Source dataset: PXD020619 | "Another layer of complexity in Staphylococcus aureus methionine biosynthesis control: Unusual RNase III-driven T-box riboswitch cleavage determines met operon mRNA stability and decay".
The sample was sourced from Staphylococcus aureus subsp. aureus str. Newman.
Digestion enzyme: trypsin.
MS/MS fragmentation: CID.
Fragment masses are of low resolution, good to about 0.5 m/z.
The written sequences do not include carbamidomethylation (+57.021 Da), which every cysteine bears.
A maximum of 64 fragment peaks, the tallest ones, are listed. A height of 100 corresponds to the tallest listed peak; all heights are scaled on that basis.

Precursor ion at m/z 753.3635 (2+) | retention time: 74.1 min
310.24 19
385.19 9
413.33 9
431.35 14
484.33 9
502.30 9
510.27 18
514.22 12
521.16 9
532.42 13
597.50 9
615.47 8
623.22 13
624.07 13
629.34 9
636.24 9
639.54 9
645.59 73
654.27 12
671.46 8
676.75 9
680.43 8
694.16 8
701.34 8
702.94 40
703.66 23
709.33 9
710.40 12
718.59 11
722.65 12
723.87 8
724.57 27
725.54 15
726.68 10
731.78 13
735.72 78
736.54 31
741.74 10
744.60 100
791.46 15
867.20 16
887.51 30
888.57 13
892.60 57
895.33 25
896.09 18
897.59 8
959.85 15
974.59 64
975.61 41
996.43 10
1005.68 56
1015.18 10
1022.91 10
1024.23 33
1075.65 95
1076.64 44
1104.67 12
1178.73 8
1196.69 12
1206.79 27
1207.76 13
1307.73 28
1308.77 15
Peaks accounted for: 310.24 y2 +YK, 510.27 y4 +AE, 724.57 y6 +TL, 887.51 y7 +Y, 974.59 y8 +S, 1075.65 y9 +T, 1206.79 y10 +M, 1307.73 y11 +T, 702.94 y12++ +P, 431.35 b4, 532.42 b5 +T, 996.43 b9, 1196.69 b11 +AE, 645.59 y11-H2O++, 694.16 y12-H2O++, 413.33 b4-H2O, 1178.73 b11-H2O, 744.60 p-H2O++, 725.54 y6 13C, 888.57 y7 13C, 975.61 y8 13C, 1076.64 y9 13C, 1207.76 y10 13C, 1308.77 y11 13C
Matches:
#1 TPTMTSYTLAEYK | 50%
#2 TPTMTSYTIAEYK | 50%